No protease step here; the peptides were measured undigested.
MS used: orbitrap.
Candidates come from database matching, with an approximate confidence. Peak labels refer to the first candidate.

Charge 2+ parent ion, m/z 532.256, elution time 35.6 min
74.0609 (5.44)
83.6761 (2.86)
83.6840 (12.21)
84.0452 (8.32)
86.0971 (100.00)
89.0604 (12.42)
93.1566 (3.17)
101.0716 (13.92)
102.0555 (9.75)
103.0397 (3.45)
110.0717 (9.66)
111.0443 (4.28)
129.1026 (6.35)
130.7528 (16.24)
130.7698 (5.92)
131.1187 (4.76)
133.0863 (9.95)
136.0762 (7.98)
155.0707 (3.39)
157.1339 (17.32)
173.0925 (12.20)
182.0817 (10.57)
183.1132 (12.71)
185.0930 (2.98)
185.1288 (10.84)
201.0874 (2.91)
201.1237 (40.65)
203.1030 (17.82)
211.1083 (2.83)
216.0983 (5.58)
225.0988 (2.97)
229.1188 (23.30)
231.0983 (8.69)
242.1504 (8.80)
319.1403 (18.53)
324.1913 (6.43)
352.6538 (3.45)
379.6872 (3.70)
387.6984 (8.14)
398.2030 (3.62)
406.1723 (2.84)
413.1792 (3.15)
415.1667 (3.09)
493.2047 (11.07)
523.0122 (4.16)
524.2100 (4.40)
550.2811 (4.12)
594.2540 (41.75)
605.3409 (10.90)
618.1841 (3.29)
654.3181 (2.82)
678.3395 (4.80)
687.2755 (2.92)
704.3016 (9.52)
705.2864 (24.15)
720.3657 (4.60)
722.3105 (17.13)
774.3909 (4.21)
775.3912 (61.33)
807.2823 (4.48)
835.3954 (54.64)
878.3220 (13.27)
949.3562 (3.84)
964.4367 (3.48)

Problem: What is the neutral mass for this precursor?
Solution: Applying (m/z − 1.00728) × 2 yields 1062.497 Da.

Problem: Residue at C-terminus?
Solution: Y, tyrosine.

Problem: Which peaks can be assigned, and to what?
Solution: y1+ = 182.0817, y2+ = 319.1403, y3+ = 406.1723, y4+ = 493.2047, y5+ = 594.2540, y6+ = 722.3105, y7+ = 835.3954, b2+ = 229.1188, y6-H2O+ = 704.3016, y6-NH3+ = 705.2864, y6-H2O++ = 352.6538, b2-H2O+ = 211.1083, b3-H2O+ = 324.1913, a1+ = 102.0555, a2+ = 201.1237, internal SH = 225.0988, internal IQ = 242.1504, internal TSSH = 413.1792, imm T = 74.0609, imm E-H2O = 84.0452, imm L/I = 86.0971, imm Q = 101.0716, imm H = 110.0717, imm Y = 136.0762

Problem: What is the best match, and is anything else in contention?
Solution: EVIQTSSHY
Probability correct: 99%
Alternative assignments: n/a

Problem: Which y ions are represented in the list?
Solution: y1, y2, y3, y4, y5, y6 and y7.

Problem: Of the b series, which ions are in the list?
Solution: b2.